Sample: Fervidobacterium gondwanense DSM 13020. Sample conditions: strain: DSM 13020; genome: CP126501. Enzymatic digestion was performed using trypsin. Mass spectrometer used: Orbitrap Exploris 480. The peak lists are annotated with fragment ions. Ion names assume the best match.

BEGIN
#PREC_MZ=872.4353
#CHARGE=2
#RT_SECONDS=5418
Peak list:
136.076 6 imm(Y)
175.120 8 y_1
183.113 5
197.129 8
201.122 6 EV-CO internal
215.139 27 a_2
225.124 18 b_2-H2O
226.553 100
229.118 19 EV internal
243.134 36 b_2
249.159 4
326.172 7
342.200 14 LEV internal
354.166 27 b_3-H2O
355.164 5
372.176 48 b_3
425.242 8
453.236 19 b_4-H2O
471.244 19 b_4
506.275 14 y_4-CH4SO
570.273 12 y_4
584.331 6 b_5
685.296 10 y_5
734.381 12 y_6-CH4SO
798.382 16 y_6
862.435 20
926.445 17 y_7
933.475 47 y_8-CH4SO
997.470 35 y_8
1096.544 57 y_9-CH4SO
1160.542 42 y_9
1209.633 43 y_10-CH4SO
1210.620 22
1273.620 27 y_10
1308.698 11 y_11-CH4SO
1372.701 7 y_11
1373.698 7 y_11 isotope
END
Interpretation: ELEVLYAQLDTFM[Oxidation]R
Estimated confidence: 0.99
Alternatives: none in contention
Calculated monoisotopic mass: 1742.8549 Da; Precursor error: +0.6 ppm; Cleavages seen: 10 of 13; Protein match: Carbohydrate ABC transporter substrate-binding protein, CUT1 family (SAMN02745226_00049, A0A1M7RR52); Location: 33-46